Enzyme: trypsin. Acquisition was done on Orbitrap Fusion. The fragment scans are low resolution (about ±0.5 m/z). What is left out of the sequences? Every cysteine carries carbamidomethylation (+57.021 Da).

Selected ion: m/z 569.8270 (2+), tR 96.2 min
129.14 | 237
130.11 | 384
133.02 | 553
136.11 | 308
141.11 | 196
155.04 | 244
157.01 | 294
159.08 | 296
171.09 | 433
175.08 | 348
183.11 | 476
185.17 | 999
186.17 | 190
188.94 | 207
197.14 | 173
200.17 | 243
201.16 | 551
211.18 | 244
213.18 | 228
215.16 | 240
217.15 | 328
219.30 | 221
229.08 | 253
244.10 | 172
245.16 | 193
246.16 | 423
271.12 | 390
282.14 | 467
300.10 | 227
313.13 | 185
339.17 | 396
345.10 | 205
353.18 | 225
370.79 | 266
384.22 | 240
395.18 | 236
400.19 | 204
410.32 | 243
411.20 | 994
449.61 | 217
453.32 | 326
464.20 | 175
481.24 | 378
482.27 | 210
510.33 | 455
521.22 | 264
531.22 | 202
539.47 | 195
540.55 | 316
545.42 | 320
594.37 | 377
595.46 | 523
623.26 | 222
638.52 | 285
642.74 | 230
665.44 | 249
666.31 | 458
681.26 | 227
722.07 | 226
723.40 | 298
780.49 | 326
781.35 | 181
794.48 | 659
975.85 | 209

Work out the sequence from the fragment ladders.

The precursor ion (m/z 569.8270, charge 2+) has a neutral mass of 1137.639 Da.

y ladder, starting at 19.018 for water plus a proton, read from the C-terminus:
y 133.02: +114.00 = maybe N, or G + G
y 246.16: +113.14 = L/I
y 345.10: +98.94 = V
y 545.42: +200.32 = possibly A + E, or L/I + S, or T + V
Going from the last y ion to the whole peptide (MH+): 593.23 = a gap (residues unknown)

Starting from a proton (1.007), the b series reads from the N-terminus:
b2 185.17: +184.16 = possibly A + L/I, or P + S
b 313.13: +127.96 = possibly K/Q, or A + G
b 384.22: +71.09 = A
b 481.24: +97.02 = P
b 594.37: +113.13 = L/I
b 665.44: +71.07 = A
b 794.48: +129.04 = E

Reading, N- to C-terminus: [184.16 Da][127.96 Da]APLAEVL[114.00 Da] (unresolved stretches are given as masses). L = Leu or Ile.

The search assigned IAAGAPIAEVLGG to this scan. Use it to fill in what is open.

184.16: IA, 184.121 by calculation
127.96: AG, 128.059 by calculation
114.00: GG, 114.043 by calculation
Total: 1137.639 Da calculated, 1137.639 Da from the precursor.

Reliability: near certain
Fragment matches: y2 +GG = 133.02, y3 +L = 246.16, y4 +V = 345.10, y6 +AE = 545.42, b2 +IA = 185.17, b4 +AG = 313.13, b5 +A = 384.22, b6 +P = 481.24, b7 +I = 594.37, b8 +A = 665.44, b9 +E = 794.48